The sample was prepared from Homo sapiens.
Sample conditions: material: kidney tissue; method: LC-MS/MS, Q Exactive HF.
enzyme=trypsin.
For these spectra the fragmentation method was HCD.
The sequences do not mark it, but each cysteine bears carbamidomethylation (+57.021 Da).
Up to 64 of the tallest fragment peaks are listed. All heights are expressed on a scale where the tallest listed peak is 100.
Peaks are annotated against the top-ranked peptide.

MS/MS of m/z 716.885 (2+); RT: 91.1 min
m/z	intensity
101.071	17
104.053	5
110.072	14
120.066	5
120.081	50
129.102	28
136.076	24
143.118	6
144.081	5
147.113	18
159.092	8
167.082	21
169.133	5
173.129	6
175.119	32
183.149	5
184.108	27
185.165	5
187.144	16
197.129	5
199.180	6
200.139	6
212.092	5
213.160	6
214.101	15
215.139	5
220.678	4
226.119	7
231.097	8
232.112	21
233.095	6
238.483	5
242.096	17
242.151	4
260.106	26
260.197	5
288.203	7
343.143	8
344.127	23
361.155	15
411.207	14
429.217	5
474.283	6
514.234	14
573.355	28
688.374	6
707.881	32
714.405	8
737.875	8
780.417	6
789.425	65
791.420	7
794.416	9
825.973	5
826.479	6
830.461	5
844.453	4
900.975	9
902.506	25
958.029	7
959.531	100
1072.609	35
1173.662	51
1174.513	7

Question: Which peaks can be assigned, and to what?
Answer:
y1 175.119
y2 288.203
y3 474.283
y4 573.355
y5 688.374
y6 789.425
y7 902.506
y8 959.531
y9 1072.609
y10 1173.662
b2 260.106
b3 361.155
b2-H2O 242.096
b3-H2O 343.143
b3-NH3 344.127
b5-NH3 514.234
a1 101.071
a2 232.112
p-H2O(2+) 707.881
internal-TL-CO 187.144
internal-TL-H2O 197.129
internal-TL 215.139
internal-MT 233.095
imm. M 104.053
imm. W 159.092

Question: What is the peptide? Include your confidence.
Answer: QMTLGITDVWLR (confidence 99%)

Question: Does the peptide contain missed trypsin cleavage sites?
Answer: None were missed.

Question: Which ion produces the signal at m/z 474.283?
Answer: m/z: 474.283 | Ion: y3 | Description: the last 3 residues (WLR), charge 1+

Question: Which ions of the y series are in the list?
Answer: y1, y2, y3, y4, y5, y6, y7, y8, y9 and y10.

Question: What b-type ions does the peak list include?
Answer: b2 and b3.